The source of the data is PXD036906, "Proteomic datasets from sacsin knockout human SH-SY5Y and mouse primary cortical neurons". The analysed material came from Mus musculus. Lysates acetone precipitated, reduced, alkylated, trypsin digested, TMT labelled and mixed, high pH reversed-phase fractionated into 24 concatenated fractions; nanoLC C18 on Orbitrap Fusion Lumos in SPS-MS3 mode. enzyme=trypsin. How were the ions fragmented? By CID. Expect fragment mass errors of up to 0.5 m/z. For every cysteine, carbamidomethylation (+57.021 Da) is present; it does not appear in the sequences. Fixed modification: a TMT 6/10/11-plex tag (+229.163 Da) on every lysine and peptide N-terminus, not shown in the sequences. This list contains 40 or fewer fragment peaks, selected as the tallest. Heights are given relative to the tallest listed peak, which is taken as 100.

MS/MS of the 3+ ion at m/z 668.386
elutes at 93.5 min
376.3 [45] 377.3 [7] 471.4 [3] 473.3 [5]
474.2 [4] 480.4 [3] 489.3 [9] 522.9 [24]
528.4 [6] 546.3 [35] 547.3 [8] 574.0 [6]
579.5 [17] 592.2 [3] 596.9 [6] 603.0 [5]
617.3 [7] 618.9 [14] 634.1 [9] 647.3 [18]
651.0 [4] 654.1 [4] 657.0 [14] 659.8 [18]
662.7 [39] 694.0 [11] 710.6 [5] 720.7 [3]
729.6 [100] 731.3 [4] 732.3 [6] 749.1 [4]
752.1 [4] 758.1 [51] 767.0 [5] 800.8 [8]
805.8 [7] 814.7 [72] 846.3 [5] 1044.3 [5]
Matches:
- SGSLEELVLDNAGLK, probability 99%
Intensity explained: 75% | Backbone bonds with an ion: 9 of 14 | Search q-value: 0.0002 | From protein: Capping protein, Arp2/3 and myosin-I linker protein 3 (Carmil3, Q3UFQ8) | Protein positions: 242-256 | Species: Mus musculus | Order taken from the database: S1-E5, E6-L7
Peaks accounted for:
  376.3 y1
  377.3 y1 M+1
  473.3 b7++
  480.4 y7++
  489.3 y2
  522.9 b8++
  546.3 y3
  547.3 y3 M+1
  579.5 b9++
  617.3 y4
  651.0 y10++
  662.7 p-H2O+++
  694.0 b11++
  729.6 b12++
  731.3 y5
  758.1 b13++
  814.7 b14++
  846.3 y6
  1044.3 b8